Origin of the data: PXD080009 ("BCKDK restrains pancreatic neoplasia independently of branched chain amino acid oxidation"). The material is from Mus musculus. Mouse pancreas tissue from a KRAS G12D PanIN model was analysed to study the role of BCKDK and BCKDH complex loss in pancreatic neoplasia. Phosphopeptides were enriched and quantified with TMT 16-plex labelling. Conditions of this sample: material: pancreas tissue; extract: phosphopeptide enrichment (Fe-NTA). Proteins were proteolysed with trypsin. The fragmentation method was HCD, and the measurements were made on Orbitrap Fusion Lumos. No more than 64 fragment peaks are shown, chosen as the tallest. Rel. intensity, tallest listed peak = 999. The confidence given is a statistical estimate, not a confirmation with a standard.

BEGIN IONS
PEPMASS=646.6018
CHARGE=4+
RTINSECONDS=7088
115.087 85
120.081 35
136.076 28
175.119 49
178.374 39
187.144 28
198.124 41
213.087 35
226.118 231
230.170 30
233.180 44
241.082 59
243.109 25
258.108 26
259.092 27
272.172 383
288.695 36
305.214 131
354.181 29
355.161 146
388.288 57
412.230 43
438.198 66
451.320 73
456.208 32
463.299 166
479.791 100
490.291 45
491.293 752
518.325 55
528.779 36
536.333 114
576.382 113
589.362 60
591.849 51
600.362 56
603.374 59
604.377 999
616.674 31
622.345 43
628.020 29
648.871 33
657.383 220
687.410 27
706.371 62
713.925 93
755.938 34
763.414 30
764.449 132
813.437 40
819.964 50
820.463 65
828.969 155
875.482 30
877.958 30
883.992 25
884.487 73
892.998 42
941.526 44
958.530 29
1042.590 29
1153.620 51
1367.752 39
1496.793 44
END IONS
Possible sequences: {"[TMTpro]-WIPQETLNQINK[TMTpro]AS[Phospho]PR": "firm"}
Modifications: a TMTpro tag on the N-terminus, a TMTpro tag on K12 and phosphorylation on S14; Calculated monoisotopic mass: 2582.3867 Da; Precursor mass error: -3.3 ppm; Share of listed intensity explained: 73%; Backbone bonds with an ion: 8 of 15
Annotation: 175.12 y1 | 272.17 y2 | 528.78 y6^2 | 706.37 y9^2 | 813.44 y11^2 | 877.96 y12^2 | 491.29 b1 | 604.38 b2 | 958.53 b5 | 412.23 y4-H3PO4 | 479.79 y6-H3PO4^2 | 536.33 y7-H3PO4^2 | 600.36 y8-H3PO4^2 | 657.38 y9-H3PO4^2 | 713.93 y10-H3PO4^2 | 764.45 y11-H3PO4^2 | 828.97 y12-H3PO4^2 | 893.00 y13-H3PO4^2 | 941.53 y14-H3PO4^2 | 463.30 a1 | 576.38 a2 | 198.12 internal-PQ-CO | 226.12 internal-PQ | 243.11 internal-NQ | 258.11 internal-QE | 355.16 internal-PQE | 456.21 internal-PQET | 305.21 whole tag